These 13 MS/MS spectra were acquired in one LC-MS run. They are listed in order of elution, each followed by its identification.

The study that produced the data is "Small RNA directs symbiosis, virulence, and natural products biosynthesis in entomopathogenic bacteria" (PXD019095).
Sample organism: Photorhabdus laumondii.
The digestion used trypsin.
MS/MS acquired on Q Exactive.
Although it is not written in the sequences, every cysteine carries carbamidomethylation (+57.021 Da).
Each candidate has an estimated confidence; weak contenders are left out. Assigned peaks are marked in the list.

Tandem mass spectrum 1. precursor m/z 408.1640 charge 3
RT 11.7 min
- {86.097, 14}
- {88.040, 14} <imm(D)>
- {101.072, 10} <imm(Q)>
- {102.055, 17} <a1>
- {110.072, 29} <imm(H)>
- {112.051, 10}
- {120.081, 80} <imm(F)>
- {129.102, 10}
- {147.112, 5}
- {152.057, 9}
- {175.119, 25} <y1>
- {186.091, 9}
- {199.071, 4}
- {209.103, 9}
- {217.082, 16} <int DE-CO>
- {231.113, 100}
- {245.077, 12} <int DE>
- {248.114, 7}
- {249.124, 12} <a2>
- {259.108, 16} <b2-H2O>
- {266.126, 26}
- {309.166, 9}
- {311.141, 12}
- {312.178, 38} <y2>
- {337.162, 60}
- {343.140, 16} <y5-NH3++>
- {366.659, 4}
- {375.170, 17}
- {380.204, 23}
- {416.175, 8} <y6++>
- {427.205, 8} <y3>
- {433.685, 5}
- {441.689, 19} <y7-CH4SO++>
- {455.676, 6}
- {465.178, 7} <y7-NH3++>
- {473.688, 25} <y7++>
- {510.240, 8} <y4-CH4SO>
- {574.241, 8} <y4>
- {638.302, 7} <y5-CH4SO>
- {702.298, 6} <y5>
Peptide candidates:
* EFDEQM[Oxidation]DHR: 0.99

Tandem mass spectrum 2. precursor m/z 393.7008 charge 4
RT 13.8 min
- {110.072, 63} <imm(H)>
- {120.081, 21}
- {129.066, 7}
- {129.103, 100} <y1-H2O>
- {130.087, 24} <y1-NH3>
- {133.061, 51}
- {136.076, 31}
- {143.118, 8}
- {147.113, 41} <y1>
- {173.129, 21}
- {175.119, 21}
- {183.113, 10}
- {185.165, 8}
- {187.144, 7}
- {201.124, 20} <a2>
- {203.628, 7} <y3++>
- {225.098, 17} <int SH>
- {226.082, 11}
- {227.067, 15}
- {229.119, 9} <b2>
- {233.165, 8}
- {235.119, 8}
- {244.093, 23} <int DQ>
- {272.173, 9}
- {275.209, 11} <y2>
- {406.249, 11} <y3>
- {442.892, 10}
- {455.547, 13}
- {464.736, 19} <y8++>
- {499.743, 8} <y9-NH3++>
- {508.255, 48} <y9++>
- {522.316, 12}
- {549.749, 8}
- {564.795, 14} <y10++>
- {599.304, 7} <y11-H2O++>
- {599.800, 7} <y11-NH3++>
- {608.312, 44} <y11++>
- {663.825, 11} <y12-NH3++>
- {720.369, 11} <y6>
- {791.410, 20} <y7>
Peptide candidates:
* IDQSISHANAEMKK: 0.99

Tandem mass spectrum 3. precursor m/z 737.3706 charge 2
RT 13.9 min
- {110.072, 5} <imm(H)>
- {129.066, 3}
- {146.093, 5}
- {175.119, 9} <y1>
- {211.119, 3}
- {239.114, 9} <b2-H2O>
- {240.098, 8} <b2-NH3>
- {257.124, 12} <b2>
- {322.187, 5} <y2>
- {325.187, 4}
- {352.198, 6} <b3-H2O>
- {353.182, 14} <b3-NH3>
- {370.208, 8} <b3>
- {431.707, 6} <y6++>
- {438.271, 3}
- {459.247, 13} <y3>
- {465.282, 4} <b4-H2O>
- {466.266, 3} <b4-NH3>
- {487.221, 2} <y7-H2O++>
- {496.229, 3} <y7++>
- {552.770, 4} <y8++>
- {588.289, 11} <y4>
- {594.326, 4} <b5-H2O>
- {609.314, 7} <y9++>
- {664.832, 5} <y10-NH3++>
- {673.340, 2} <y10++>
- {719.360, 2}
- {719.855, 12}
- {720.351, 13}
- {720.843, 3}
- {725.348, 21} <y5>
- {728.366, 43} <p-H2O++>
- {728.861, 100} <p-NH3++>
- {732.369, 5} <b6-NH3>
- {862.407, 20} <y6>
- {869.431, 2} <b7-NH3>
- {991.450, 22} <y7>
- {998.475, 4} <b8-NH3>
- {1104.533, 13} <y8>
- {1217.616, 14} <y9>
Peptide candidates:
* QQLIEHHEHFR: 0.99

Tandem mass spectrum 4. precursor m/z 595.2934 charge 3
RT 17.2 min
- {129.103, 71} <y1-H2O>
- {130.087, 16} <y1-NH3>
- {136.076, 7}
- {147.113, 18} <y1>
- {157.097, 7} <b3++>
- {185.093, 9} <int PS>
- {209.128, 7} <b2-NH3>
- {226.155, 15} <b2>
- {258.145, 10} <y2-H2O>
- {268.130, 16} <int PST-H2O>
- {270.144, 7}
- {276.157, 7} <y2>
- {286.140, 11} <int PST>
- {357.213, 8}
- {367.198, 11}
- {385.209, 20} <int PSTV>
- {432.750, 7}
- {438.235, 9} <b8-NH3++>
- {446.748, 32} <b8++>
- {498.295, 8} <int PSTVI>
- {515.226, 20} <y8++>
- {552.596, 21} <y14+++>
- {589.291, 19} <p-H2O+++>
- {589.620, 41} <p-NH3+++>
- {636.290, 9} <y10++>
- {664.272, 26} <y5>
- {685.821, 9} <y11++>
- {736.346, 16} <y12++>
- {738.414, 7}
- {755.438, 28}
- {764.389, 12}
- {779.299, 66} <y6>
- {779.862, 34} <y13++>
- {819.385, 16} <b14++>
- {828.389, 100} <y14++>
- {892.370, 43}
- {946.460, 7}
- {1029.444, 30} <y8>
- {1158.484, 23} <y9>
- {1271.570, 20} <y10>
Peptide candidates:
* KPSTVIEHIDCNNEK: 0.99

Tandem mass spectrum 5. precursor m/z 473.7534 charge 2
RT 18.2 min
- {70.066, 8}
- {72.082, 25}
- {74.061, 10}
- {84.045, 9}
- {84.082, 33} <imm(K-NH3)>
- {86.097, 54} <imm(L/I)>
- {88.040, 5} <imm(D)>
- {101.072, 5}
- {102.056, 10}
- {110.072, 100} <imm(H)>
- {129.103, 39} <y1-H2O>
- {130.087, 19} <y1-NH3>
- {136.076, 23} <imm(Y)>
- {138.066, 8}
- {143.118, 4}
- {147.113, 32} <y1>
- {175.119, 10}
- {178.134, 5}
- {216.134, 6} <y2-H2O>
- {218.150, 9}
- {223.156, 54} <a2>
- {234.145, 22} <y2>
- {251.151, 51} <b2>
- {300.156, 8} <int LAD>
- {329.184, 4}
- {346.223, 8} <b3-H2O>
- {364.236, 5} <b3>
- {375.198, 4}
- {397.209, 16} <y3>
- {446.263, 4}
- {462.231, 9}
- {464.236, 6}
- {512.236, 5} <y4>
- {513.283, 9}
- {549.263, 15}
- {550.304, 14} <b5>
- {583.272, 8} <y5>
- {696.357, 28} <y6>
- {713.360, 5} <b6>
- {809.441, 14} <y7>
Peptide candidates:
* HLLADYSK: 0.99

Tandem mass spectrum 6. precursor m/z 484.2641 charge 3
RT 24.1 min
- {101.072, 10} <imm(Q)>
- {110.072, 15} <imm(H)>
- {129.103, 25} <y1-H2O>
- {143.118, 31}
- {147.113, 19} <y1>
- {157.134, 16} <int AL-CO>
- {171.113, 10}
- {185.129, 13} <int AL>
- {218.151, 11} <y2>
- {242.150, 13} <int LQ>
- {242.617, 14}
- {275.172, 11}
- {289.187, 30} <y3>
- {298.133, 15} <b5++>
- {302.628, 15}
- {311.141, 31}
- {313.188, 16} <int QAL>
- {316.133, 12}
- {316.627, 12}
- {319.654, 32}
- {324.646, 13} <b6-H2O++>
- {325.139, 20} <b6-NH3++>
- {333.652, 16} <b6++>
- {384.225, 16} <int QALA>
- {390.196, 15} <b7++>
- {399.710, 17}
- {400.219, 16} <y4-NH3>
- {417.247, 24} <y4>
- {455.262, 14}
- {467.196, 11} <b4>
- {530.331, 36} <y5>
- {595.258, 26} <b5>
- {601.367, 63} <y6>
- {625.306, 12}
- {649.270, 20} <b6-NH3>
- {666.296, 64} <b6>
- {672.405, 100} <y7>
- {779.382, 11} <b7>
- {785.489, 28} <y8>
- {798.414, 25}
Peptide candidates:
* TNHNQALAALQAAK: 0.99

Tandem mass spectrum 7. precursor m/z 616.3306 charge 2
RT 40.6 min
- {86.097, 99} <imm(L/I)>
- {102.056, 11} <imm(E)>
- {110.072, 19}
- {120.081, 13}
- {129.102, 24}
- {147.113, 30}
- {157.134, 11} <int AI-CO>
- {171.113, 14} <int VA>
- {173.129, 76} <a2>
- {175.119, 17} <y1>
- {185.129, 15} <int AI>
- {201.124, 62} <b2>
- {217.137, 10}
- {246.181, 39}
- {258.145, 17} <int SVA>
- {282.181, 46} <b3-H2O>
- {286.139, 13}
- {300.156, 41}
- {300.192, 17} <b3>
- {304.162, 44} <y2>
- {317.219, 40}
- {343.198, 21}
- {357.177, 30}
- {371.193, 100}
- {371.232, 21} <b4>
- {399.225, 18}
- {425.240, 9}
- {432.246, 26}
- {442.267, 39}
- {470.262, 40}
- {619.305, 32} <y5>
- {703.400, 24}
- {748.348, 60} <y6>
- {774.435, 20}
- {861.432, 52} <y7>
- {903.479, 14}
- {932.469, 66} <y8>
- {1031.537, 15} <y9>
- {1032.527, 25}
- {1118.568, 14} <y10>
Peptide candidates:
* LSVAIESLDER: 0.99

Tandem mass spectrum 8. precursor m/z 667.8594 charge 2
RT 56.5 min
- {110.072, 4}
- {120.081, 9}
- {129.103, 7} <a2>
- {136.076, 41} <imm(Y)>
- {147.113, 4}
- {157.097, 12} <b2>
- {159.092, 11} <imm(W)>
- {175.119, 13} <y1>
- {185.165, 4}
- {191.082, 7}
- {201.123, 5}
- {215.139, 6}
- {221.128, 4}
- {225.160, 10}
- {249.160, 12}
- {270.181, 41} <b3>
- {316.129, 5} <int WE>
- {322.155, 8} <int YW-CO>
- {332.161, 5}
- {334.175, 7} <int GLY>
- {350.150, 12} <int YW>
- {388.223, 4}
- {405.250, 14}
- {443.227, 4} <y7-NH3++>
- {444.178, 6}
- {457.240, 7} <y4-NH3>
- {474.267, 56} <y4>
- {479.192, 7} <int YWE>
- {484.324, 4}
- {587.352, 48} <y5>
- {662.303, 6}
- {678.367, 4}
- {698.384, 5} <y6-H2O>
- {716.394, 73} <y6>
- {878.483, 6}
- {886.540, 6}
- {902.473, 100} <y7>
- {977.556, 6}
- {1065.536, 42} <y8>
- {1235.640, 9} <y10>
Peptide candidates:
* VGLYWELPTTR: 0.99

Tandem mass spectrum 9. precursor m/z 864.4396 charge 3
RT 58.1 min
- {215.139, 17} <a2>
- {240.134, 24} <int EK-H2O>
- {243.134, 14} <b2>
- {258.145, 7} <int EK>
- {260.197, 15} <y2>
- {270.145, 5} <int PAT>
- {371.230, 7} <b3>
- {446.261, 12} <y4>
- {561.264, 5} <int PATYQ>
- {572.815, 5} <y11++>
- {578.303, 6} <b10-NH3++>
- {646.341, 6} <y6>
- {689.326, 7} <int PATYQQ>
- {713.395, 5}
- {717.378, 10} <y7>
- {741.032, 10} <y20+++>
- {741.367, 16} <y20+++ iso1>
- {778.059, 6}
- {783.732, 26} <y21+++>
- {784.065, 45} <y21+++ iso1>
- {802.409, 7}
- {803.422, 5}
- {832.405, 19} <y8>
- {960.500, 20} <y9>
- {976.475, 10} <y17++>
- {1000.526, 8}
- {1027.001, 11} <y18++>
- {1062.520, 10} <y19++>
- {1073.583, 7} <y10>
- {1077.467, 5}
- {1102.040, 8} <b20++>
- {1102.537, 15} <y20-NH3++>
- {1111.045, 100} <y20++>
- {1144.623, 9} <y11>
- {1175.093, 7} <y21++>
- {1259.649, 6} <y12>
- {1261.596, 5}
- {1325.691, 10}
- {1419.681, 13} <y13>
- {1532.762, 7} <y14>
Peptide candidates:
* LEKPATYQQICDAIKDAAEGELK: 0.99

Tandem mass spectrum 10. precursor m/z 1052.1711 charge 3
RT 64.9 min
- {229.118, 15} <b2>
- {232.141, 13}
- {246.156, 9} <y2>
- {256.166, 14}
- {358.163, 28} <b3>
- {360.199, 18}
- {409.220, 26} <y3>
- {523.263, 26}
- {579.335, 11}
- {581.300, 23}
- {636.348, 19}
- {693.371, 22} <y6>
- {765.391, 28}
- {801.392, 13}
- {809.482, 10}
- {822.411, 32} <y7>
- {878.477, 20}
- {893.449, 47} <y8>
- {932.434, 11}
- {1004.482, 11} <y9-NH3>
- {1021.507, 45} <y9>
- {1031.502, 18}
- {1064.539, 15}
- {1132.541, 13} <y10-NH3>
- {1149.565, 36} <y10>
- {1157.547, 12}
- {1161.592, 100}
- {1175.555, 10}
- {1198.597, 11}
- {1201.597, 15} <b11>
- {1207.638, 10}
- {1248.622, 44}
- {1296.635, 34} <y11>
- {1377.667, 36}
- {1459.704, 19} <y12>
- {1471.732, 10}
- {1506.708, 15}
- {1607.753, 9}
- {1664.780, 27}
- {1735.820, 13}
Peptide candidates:
* IDEITADVDKTPYAYYFQQAENGIYAR: 0.99
Probably mixed in: AIAAGASCVMVGSMLAGTEESPGEIELYQGR [z=3] - 232.141 y2 | 256.166 b3 | 360.199 y3 | 523.263 y4 | 636.348 y5 | 765.391 y6 | 801.392 b9 | 878.477 y7 | 932.434 b10 | 1031.502 b11 | 1064.539 y9 | 1161.592 y10 | 1175.555 b13 | 1248.622 y11 | 1377.667 y12 | 1506.708 y13 | 1607.753 y14 | 1664.780 y15 | 1735.820 y16

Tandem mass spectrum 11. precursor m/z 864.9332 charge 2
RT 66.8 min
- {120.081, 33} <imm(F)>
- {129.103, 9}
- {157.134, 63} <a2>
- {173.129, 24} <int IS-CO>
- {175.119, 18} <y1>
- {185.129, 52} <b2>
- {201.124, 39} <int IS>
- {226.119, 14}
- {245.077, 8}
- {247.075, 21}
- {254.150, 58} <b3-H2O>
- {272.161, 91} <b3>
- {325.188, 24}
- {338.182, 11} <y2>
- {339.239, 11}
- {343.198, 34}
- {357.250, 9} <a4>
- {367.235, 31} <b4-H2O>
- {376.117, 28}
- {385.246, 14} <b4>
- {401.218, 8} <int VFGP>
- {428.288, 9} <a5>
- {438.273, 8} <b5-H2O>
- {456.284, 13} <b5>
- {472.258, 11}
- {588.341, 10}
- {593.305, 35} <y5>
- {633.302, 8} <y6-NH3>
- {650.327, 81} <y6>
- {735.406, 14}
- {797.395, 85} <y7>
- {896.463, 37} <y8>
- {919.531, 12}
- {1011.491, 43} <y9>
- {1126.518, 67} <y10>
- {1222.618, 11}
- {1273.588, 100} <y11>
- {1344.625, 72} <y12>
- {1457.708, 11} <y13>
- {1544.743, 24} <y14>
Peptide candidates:
* AISLAFDDVFGPGTYR: 0.99

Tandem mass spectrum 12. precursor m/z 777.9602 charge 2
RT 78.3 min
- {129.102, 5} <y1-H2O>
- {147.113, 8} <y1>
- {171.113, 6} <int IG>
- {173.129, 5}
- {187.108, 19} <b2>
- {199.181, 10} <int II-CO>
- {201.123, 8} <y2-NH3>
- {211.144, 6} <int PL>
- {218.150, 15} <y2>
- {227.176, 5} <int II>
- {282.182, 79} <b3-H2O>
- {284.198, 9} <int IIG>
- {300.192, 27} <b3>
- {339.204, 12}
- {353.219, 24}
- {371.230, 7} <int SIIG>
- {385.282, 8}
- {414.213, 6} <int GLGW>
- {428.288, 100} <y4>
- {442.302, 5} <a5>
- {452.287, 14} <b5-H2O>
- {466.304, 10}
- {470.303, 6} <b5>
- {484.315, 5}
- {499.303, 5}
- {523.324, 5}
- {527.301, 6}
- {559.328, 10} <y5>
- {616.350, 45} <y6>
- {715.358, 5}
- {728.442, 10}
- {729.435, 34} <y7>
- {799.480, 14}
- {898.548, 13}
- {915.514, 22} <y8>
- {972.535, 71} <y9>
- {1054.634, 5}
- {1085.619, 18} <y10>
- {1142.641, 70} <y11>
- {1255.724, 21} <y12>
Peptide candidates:
* VSIIGLGWLGMPLAK: 0.99

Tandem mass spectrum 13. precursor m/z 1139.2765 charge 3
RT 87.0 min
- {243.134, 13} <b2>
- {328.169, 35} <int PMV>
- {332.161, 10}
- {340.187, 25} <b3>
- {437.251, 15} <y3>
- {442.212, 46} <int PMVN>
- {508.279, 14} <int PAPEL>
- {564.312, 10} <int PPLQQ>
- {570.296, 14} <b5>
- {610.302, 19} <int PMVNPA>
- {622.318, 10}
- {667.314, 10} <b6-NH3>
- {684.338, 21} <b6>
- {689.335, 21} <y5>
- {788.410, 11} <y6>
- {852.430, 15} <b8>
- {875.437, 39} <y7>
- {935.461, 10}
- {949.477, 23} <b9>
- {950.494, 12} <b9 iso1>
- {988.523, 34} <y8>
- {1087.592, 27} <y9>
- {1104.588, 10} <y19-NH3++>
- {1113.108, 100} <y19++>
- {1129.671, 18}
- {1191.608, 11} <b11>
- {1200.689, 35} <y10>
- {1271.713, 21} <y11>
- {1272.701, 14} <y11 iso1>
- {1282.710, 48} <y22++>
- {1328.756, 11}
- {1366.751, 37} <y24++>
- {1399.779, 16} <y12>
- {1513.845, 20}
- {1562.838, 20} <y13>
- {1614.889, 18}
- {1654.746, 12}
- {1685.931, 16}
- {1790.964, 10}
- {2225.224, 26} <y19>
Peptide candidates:
* IEPMVNPAPELPPLQQVYQALVLSVHDYVR: 0.99